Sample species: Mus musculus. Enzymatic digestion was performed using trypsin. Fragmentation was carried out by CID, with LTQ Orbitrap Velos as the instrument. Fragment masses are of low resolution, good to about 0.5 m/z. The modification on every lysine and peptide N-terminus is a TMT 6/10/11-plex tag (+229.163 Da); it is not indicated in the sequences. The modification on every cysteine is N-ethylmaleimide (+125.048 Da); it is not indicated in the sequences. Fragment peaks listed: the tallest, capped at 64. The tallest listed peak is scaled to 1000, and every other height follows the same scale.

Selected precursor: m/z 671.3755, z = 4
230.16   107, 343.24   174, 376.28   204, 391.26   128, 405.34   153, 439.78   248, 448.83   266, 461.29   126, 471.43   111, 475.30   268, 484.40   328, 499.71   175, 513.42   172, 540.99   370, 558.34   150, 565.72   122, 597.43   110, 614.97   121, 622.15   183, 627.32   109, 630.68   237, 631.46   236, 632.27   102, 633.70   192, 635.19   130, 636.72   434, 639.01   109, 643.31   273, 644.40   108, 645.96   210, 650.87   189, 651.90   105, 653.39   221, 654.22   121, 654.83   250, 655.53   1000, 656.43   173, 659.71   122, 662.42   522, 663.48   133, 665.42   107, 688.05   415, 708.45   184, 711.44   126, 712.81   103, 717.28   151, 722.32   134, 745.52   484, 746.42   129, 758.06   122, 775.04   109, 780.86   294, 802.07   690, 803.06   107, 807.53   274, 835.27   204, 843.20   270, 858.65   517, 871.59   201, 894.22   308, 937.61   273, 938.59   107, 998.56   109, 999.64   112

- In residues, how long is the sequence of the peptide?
  Peptide length = 18 residues.

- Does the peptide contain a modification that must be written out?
  No modification to report.

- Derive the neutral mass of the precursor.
  It comes to 2681.473 Da, via (m/z − 1.00728) × 4.

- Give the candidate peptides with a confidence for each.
  ITCHSALLDLEKLPEFNR
How sure: 99%

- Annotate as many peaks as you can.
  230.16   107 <?>, 343.24   174 <b1>, 376.28   204 <?>, 391.26   128 <?>, 405.34   153 <b4^2>, 439.78   248 <?>, 448.83   266 <b5^2>, 461.29   126 <?>, 471.43   111 <?>, 475.30   268 <?>, 484.40   328 <b6^2>, 499.71   175 <?>, 513.42   172 <?>, 540.99   370 <b7^2>, 558.34   150 <?>, 565.72   122 <?>, 597.43   110 <b8^2>, 614.97   121 <?>, 622.15   183 <?>, 627.32   109 <?>, 630.68   237 <?>, 631.46   236 <?>, 632.27   102 <?>, 633.70   192 <?>, 635.19   130 <?>, 636.72   434 <b12^3>, 639.01   109 <?>, 643.31   273 <?>, 644.40   108 <?>, 645.96   210 <?>, 650.87   189 <?>, 651.90   105 <?>, 653.39   221 <?>, 654.22   121 <?>, 654.83   250 <b9^2>, 655.53   1000 <?>, 656.43   173 <?>, 659.71   122 <?>, 662.42   522 <y5>, 663.48   133 <y5 13C>, 665.42   107 <?>, 688.05   415 <y9^2>, 708.45   184 <?>, 711.44   126 <b10^2>, 712.81   103 <?>, 717.28   151 <?>, 722.32   134 <?>, 745.52   484 <y10^2>, 746.42   129 <?>, 758.06   122 <?>, 775.04   109 <?>, 780.86   294 <?>, 802.07   690 <y11^2>, 803.06   107 <?>, 807.53   274 <?>, 835.27   204 <?>, 843.20   270 <?>, 858.65   517 <y12^2>, 871.59   201 <?>, 894.22   308 <y13^2>, 937.61   273 <y14^2>, 938.59   107 <?>, 998.56   109 <?>, 999.64   112 <?>

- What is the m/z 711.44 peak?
  The peak at m/z 711.44 is assigned to b10^2, which represents the first 10 residues (ITCHSALLDL), charge 2+.